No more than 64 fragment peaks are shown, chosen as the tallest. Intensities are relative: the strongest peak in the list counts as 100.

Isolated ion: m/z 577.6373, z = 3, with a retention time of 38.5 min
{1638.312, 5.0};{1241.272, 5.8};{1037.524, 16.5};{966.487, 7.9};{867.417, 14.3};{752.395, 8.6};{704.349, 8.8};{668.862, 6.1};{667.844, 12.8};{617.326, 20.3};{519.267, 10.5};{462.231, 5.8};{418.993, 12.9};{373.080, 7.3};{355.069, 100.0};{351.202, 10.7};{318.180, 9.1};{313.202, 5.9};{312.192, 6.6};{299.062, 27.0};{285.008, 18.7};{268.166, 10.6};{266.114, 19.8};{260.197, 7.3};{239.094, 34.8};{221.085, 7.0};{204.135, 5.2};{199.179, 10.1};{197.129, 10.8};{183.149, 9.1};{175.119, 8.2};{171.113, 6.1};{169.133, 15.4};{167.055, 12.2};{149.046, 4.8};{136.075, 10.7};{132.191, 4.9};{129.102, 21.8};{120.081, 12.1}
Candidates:
1) EGPLTPVAVYKDEQGK: 0.90
Modifications: none
Chemical formula: C77H123N19O26
Calculated monoisotopic mass: 1729.8887 Da
Precursor mass error: +0.8 ppm
Bond coverage: 7 of 15
Protein match: Rieske domain-containing protein (ASPBRDRAFT_43625, A0A1L9UKJ0)
Organism: Aspergillus brasiliensis
Order taken from the database: E1-L4, P6-V7, K11-Q14, G15-K16
Fragment assignments: y1-H2O = 129.102; Imm-Y = 136.075; y2 = 204.135; b3-H2O = 266.114; int(GPL) = 268.166; int(PLT) = 312.192; y9++ = 519.267; y11++ = 617.326; y12++ = 667.844; y6 = 704.349; y7 = 867.417; y8 = 966.487; y9 = 1037.524

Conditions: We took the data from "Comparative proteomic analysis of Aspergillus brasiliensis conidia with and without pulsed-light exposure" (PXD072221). Material from Aspergillus brasiliensis CBS 101740 was analysed. The sample: strain: CBS 101740; material: conidia; treatment: pulsed light; dose: 1.24 J/cm2. Digested with trypsin. Tandem mass spectra were obtained on Q Exactive HF.